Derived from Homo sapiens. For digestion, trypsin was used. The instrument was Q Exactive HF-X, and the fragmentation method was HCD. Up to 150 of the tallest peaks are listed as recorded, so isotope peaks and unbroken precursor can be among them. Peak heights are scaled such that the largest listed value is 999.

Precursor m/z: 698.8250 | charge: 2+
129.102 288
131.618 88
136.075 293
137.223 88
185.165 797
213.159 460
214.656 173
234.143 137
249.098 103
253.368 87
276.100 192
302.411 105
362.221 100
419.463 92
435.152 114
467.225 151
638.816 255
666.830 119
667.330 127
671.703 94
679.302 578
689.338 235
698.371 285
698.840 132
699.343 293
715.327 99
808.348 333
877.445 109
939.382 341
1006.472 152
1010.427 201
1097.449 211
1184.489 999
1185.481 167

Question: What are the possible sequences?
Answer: IVSSAMEPDREY
How sure: secure, 99%

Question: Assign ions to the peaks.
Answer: [(467.225, "y3"), (679.302, "y5"), (808.348, "y6"), (939.382, "y7"), (1010.427, "y8"), (1097.449, "y9"), (1184.489, "y10"), (213.159, "b2"), (185.165, "a2"), (136.075, "imm(Y)")]

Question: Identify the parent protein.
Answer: Complement factor H (CFH, P08603), residues 157 to 168.

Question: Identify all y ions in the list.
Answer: y3, y5, y6, y7, y8, y9 and y10.